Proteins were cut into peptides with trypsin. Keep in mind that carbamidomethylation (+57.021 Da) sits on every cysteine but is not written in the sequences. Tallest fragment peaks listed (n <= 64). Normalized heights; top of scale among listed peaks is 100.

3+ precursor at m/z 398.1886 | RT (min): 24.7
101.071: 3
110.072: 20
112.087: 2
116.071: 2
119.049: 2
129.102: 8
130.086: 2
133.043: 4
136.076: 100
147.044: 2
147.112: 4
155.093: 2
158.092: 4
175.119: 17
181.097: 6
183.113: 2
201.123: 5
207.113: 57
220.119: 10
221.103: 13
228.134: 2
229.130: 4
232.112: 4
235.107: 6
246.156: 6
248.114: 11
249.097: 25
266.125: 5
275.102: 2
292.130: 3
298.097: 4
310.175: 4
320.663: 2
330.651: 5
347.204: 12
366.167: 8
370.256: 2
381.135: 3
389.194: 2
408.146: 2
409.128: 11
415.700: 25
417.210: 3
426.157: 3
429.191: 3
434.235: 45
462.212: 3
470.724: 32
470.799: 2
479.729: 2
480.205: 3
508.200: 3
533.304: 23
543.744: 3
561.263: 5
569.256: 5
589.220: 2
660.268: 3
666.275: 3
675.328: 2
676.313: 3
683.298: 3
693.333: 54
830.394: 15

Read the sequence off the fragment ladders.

The 3+ precursor ion, m/z 398.1886, has neutral mass 1191.544 Da.

Beginning at water plus a proton (19.018), read the y ions from the C-terminus:
y1 175.119: +156.101 = R
y2 246.156: +71.037 = A
y3 347.204: +101.048 = T
y4 434.235: +87.031 = S
y5 533.304: +99.069 = V
y6 693.333: +160.029 = C(+57.02)
y7 830.394: +137.061 = H
MH+ minus the last y ion: 362.16 = residues left unassigned

The steps fix <362.16>HCVSTAR, where a mass stands for residues that they leave open.

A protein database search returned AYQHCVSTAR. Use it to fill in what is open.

AYQ accounts for the 362.16 gap (calc. 362.159).
The peptide's calculated mass is 1191.545 Da.

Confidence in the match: secure, 99%
Peak labels:
- 101.071: imm Q
- 110.072: imm H
- 112.087: imm R-NH3
- 133.043: imm C(cam)
- 136.076: imm Y
- 158.092: y1-NH3
- 175.119: y1
- 207.113: a2
- 229.130: y2-NH3
- 235.107: b2
- 246.156: y2
- 266.125: int. QH
- 292.130: int. YQ
- 298.097: int. HC
- 347.204: y3
- 415.700: y7 2+
- 417.210: y4-NH3
- 426.157: int. QHC
- 429.191: int. YQH
- 434.235: y4
- 470.724: y8-H2O 2+
- 479.729: y8 2+
- 533.304: y5
- 561.263: y9 2+
- 589.220: int. YQHC
- 675.328: y6-H2O
- 676.313: y6-NH3
- 693.333: y6
- 830.394: y7